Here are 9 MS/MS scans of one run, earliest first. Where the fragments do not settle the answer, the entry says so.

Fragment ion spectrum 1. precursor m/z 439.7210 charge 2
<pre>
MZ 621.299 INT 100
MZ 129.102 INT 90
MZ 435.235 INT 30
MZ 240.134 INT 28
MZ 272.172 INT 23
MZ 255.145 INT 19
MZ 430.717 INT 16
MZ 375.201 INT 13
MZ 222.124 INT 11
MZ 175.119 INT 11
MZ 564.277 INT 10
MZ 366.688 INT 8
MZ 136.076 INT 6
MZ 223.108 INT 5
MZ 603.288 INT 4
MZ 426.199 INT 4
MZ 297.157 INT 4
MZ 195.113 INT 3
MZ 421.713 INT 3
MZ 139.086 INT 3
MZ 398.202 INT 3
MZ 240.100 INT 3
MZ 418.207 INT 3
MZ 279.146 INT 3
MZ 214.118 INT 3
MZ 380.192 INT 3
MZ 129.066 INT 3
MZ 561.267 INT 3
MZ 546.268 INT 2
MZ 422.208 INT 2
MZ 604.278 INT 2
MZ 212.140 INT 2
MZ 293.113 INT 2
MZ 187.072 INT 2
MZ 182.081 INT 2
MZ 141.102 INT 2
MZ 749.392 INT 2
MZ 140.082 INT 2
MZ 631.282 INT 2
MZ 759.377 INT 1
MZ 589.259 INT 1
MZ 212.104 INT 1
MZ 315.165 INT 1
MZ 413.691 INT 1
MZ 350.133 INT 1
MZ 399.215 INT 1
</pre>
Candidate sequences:
1. EKGEYPR, high
Assigned peaks: y1 175.119, y2 272.172, y3 435.235, y4 564.277, y5 621.299, y6 749.392, y6++ 375.201, b3 315.165, y2-NH3 255.145, y3-NH3 418.207, y4-H2O 546.268, y5-H2O 603.288, y5-NH3 604.278, y6-NH3++ 366.688, b2-H2O 240.134, b3-H2O 297.157, b4-H2O 426.199, b5-H2O 589.259, precursor-H2O++ 430.717, internal GE 187.072, internal EY 293.113, internal GEY 350.133, imm. Y 136.076

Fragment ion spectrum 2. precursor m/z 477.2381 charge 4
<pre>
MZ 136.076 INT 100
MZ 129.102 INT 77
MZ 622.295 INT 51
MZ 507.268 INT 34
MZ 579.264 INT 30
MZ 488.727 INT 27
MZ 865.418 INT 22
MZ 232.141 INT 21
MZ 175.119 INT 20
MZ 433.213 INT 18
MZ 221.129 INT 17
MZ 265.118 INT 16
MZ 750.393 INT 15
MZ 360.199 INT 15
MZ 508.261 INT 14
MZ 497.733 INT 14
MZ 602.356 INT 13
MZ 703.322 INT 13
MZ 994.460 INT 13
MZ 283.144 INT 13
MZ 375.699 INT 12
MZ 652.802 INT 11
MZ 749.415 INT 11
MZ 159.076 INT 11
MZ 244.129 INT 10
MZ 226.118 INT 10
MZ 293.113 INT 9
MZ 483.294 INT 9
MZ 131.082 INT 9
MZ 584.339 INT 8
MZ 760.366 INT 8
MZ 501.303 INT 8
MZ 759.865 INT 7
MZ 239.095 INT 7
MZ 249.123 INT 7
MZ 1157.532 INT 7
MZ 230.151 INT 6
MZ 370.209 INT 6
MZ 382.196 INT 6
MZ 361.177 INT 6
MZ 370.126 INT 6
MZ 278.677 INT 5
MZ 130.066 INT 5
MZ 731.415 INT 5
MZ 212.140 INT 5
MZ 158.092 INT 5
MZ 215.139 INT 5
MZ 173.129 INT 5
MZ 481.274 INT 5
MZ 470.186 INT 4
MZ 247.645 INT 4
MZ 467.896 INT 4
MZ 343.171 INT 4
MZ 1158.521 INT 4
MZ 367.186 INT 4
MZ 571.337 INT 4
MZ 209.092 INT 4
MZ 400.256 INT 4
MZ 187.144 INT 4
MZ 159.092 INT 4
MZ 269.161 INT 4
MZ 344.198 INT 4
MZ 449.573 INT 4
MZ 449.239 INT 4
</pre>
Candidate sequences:
1. TGTKITFYEDKN[Deamidated]FQGR, high
Assigned peaks: y1 175.119, y2 232.141, y3 360.199, y4 507.268, y5 622.295, y6 750.393, y6++ 375.699, y7 865.418, y7++ 433.213, y8 994.460, y8++ 497.733, y9 1157.532, y9++ 579.264, y10++ 652.802, y11++ 703.322, y12++ 759.865, b2 159.076, b5 501.303, b6 602.356, b7 749.415, y1-NH3 158.092, y3-NH3 343.171, y6-NH3++ 367.186, y8-H2O++ 488.727, b4-H2O 370.209, b5-H2O 483.294, b6-H2O 584.339, b7-H2O 731.415, a2 131.082, internal IT-CO 187.144, internal TK-H2O 212.140, internal IT 215.139, internal TF-CO 221.129, internal TK 230.151, internal DK 244.129, internal TF 249.123, internal YE-CO 265.118, internal YE 293.113, internal GTKI 400.256, imm. Y 136.076, y12++ 13C 760.366

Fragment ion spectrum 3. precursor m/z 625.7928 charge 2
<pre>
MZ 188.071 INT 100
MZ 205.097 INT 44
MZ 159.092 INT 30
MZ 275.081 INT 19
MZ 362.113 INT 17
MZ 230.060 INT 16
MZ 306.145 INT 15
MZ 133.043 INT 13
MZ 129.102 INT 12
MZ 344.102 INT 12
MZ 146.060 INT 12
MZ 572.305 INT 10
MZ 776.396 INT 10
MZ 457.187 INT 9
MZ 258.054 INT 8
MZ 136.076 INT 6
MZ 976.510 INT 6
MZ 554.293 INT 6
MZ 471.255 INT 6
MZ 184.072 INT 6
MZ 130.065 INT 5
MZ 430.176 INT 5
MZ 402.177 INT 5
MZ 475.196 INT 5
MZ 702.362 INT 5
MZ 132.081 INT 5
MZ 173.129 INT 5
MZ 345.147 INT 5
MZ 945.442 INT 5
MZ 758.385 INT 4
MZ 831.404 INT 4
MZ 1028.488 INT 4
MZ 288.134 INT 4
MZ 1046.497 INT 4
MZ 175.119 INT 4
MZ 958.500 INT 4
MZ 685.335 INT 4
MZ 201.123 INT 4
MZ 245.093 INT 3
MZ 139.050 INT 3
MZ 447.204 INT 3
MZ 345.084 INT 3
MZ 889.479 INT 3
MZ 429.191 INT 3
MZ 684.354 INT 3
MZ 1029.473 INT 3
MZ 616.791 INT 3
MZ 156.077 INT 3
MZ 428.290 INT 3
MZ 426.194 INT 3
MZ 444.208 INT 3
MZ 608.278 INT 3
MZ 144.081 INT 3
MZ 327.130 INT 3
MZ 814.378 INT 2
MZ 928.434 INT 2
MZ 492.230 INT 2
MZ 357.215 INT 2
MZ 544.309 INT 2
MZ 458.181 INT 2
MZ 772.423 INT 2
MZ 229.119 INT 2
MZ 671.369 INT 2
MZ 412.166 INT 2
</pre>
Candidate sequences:
1. C[Carbamidomethyl]NSIKVEGGTW, high
Assigned peaks: y1 205.097, y2 306.145, y7 776.396, y8 889.479, y9 976.510, b2 275.081, b3 362.113, b4 475.196, b6 702.362, b7 831.404, b9 945.442, b10 1046.497, y2-H2O 288.134, y4-H2O 402.177, y7-H2O 758.385, y9-H2O 958.500, b2-NH3 258.054, b3-H2O 344.102, b3-NH3 345.084, b4-H2O 457.187, b6-H2O 684.354, b6-NH3 685.335, b7-NH3 814.378, b10-H2O 1028.488, b10-NH3 1029.473, a1 133.043, a4 447.204, precursor-H2O++ 616.791, internal SI-CO 173.129, internal SI 201.123, internal VE 229.119, internal KVE 357.215, internal SIKV 428.290, imm. W 159.092

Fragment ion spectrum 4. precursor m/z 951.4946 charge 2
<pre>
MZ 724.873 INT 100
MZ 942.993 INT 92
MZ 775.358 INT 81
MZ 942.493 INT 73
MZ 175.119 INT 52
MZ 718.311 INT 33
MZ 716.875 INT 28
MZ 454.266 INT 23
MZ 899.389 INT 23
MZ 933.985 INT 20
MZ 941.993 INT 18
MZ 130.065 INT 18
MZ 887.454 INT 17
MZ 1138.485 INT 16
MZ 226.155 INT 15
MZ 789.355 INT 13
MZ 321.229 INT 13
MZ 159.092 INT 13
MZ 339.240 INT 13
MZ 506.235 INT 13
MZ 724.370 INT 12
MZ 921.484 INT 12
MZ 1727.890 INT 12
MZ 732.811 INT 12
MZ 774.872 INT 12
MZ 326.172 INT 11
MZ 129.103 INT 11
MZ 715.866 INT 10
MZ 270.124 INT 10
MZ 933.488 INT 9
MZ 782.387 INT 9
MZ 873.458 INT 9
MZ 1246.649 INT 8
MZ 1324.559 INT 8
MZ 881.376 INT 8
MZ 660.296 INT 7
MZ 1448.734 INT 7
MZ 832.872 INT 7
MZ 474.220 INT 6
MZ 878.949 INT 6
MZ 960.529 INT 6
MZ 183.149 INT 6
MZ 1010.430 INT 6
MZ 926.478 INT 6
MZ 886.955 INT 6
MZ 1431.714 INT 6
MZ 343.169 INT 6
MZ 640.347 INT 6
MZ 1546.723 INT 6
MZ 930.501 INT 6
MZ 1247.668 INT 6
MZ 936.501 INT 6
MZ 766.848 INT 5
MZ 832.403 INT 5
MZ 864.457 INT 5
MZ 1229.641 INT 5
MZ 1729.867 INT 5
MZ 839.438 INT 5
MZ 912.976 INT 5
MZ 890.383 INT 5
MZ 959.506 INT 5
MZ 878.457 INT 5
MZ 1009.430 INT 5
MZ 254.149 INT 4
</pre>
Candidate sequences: unidentified

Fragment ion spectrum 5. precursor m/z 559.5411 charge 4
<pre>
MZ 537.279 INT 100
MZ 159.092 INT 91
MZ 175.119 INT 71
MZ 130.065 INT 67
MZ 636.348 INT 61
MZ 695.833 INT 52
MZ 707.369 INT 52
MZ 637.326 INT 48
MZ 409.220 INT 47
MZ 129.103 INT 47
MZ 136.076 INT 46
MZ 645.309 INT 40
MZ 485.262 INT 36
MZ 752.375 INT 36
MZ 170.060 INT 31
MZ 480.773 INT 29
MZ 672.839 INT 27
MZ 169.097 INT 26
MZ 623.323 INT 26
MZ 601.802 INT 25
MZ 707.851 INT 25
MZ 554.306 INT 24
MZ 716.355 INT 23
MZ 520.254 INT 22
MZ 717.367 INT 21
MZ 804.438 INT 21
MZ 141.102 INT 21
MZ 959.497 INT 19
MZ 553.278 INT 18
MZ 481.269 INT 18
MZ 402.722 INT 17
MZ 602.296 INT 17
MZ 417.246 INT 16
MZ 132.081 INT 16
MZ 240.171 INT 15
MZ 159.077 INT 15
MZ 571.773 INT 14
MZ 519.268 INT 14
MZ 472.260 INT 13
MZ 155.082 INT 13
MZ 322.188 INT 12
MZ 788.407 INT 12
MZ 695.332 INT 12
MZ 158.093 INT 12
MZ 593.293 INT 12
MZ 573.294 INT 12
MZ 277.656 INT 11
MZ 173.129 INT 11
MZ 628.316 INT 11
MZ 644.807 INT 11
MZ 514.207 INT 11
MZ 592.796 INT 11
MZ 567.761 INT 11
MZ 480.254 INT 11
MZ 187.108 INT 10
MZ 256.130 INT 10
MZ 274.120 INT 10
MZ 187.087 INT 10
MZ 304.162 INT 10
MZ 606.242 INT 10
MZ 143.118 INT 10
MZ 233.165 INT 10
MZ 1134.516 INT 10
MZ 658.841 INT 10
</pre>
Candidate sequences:
1. EYRK[Carbamidomethyl]PIDWGAASPAVQSFR, very low
2. [Carbamidomethyl]-EYRKPIDWGAASPAVQSFR, very low
3. EYRKPID[Carbamidomethyl]WGAASPAVQSFR, very low
4. E[Carbamidomethyl]YRKPIDWGAASPAVQSFR, very low
The doubt is over which residue is modified.
Assigned peaks (top candidate): y1 175.119, y2 322.188, y3 409.220, y4 537.279, y5 636.348, y7 804.438, y7++ 402.722, b7 959.497, b7++ 480.254, b8++ 573.294, b9++ 601.802, b10++ 637.326, b11++ 672.839, b12++ 716.355, y1-NH3 158.093, y4-H2O 519.268, y4-NH3 520.254, b9-H2O++ 592.796, b9-NH3++ 593.293, b10-H2O++ 628.316, internal PA-CO 141.102, internal AS 159.077, internal PA 169.097, internal ASP 256.130, imm. Y 136.076, imm. W 159.092

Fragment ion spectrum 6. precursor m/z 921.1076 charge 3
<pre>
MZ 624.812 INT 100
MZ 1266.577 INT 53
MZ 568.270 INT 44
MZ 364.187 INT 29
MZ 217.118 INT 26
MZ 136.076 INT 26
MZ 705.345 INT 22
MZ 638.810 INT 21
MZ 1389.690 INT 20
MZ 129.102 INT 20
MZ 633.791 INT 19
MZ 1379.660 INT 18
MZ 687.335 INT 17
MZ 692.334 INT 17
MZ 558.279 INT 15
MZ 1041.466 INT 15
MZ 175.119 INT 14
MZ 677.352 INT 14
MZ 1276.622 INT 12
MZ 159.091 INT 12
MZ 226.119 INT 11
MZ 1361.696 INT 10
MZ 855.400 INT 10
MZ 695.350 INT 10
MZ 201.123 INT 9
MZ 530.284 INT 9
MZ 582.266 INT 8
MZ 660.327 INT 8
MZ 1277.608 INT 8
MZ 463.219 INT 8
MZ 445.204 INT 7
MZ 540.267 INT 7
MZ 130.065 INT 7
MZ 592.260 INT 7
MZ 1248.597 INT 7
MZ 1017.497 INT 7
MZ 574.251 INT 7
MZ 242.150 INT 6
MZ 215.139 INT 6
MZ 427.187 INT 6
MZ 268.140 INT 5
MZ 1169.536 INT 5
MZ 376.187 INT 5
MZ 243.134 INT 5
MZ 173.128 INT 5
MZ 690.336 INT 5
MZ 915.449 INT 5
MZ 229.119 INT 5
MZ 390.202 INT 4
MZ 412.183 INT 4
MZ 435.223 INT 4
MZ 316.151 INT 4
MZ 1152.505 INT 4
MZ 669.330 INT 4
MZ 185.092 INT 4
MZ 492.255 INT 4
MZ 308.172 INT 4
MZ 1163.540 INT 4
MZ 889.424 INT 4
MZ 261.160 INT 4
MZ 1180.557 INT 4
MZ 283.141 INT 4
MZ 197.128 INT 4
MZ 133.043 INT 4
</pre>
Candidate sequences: unknown

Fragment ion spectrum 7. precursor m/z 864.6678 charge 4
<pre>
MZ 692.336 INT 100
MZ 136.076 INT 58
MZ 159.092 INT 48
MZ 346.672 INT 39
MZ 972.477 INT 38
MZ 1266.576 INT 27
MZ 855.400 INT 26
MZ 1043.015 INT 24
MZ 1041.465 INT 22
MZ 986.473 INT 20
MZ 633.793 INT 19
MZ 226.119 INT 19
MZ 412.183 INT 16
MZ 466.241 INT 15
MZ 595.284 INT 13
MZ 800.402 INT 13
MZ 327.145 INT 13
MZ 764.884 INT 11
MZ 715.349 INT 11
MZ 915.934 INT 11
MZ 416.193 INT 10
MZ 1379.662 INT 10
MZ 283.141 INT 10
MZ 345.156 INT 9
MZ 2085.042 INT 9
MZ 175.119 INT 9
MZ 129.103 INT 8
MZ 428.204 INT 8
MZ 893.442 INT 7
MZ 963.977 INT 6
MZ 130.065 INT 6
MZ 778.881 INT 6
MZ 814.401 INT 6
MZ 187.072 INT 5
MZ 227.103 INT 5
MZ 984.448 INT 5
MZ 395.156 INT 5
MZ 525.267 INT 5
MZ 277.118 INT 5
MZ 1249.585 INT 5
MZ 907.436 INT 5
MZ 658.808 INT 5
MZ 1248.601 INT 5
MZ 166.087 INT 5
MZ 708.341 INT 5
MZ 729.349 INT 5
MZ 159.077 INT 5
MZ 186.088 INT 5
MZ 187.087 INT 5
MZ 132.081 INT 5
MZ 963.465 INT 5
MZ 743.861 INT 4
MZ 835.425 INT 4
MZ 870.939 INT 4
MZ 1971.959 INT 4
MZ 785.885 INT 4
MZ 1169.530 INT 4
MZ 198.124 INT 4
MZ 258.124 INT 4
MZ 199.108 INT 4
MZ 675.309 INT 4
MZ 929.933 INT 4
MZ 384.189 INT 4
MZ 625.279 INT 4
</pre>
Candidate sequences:
1. KPTRC[Carbamidomethyl]SPVSSVGNSALLC[Carbamidomethyl]PHGGLM[Oxidation]FTFASMTK picked at isotope +1, very low
2. KPTRC[Carbamidomethyl]SPVSSVGN[Deamidated]SALLC[Carbamidomethyl]PHGGLM[Oxidation]FTFASMTK, very low
A deamidated peptide is hard to tell from a heavier isotope of the unmodified one.
Assigned peaks (top candidate): y4 466.241, y11 1249.585, y16++ 907.436, y17++ 963.977, y19 2085.042, y19++ 1043.015, b14++ 729.349, b15++ 764.884, y1-H2O 129.103, y7-H2O++ 384.189

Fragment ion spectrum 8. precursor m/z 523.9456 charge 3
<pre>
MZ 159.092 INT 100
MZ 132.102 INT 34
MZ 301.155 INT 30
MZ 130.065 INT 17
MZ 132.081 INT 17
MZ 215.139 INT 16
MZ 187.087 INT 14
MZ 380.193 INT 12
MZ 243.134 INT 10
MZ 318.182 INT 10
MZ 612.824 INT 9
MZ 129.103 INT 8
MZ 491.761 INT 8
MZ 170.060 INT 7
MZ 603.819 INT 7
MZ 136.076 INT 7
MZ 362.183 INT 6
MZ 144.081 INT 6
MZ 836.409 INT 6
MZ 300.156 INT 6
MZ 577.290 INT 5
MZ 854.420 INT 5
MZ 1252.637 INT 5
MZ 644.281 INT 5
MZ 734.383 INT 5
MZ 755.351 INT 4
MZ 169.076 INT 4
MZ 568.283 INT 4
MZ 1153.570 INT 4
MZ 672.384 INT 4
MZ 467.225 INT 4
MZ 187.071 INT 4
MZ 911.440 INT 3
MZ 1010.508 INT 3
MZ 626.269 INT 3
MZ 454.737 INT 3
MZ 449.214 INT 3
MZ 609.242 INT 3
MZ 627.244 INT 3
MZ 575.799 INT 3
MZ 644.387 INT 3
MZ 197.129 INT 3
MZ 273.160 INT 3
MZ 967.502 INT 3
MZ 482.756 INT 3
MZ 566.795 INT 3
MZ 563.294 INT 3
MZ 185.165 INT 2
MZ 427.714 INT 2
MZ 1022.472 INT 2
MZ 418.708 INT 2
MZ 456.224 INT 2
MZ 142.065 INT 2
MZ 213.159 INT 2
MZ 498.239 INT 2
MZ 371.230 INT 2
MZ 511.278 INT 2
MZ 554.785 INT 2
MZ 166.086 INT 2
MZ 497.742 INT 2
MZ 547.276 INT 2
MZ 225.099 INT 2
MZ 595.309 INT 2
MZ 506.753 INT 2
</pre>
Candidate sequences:
1. EIHSC[Carbamidomethyl]KVLEGVWI, high
Assigned peaks: y1 132.102, y2 318.182, b2 243.134, b3 380.193, b4 467.225, b6 755.351, b7 854.420, b7++ 427.714, b8 967.502, b10 1153.570, b10++ 577.290, b11 1252.637, b3-H2O 362.183, b4-H2O 449.214, b5-H2O 609.242, b7-H2O 836.409, b7-H2O++ 418.708, b10-H2O++ 568.283, a2 215.139, internal VL-CO 185.165, internal EG 187.071, internal VL 213.159, internal HS 225.099, internal LEG 300.156, imm. W 159.092

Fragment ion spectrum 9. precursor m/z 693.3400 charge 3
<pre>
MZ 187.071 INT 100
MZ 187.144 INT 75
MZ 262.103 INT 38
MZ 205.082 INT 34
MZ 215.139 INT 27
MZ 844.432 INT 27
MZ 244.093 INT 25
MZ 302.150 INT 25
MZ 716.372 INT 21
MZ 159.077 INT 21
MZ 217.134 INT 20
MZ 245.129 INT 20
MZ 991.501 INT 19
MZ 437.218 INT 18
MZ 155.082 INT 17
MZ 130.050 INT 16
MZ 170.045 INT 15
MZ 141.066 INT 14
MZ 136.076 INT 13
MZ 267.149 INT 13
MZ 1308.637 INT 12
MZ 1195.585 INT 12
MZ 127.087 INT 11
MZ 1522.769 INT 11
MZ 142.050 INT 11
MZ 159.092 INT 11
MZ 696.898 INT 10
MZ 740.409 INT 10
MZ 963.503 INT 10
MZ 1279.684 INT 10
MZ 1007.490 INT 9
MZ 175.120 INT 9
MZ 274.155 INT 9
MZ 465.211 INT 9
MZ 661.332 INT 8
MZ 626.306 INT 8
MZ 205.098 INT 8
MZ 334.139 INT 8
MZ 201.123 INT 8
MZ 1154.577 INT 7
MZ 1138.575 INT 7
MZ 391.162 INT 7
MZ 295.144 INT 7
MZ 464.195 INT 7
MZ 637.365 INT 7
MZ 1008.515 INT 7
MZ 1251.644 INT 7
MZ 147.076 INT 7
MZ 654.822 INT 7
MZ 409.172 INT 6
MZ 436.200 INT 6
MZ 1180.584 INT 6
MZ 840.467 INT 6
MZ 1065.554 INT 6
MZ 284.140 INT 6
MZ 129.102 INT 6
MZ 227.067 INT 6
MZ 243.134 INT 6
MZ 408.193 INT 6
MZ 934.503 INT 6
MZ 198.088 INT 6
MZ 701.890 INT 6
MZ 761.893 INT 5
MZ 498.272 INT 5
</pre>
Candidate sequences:
1. TLGPFYPSRLFDQFFGEG, fairly high
Assigned peaks: y2 205.082, y3 262.103, y4 409.172, b2 215.139, b11 1279.684, b13 1522.769, b13++ 761.893, y2-H2O 187.071, y3-H2O 244.093, y4-H2O 391.162, b5-H2O 498.272, b6-H2O 661.332, a2 187.144, internal GP-CO 127.087, internal GP 155.082, internal FG 205.098, internal PF-CO 217.134, internal PF 245.129, internal FF-CO 267.149, internal FF 295.144, internal GPF 302.150, internal FGE 334.139, internal PFY 408.193, internal GPFY 465.211, internal PSRLFD 716.372, imm. Y 136.076

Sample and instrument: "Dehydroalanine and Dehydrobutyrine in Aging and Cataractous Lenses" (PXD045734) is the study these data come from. Source species: Homo sapiens. Experimental condition: material: lens fiber cells; extract: urea-insoluble fraction; lens region: outer nucleus. enzyme=trypsin. Instrument: Q Exactive (fragmentation by HCD).